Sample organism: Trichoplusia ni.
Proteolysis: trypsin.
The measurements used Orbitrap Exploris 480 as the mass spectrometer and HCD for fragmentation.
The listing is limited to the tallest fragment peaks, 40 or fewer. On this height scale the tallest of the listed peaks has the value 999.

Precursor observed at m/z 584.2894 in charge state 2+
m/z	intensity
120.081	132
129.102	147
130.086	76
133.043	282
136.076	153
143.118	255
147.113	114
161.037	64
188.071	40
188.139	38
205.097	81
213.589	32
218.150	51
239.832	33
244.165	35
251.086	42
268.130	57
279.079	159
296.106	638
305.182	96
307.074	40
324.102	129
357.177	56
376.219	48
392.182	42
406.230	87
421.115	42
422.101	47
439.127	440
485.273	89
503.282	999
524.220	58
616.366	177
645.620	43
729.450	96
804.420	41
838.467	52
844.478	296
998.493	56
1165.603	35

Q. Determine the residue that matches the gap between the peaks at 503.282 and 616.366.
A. Peak-to-peak difference 113.084; matches leucine or isoleucine (L/I), residue mass 113.084.

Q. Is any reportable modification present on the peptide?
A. Yes, it is modified: carbamidomethylation on C1.

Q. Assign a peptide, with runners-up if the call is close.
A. C[+57.0215]YDLIPTSAK
Certainty: 99%

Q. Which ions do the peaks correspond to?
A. y1-H2O (129.102), y1-NH3 (130.086), a1 (133.043), Imm-Y (136.076), y1 (147.113), y2 (218.150), a2 (296.106), y3 (305.182), b2 (324.102), int. PTSA (357.177), int. YDL (392.182), y4 (406.230), b3-H2O (421.115), b3 (439.127), y5-H2O (485.273), y5 (503.282), y6 (616.366), y7 (729.450), y8 (844.478)

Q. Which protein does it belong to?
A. Uncharacterized protein LOC113496173 isoform X1 (LOC113496173, A0A7E5VRZ5), residues 617 to 626.

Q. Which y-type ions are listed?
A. y1, y2, y3, y4, y5, y6, y7 and y8.

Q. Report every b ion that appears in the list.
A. b2 and b3.

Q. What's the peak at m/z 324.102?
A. m/z 324.102 is b2: the first 2 residues (CY), charge 1+.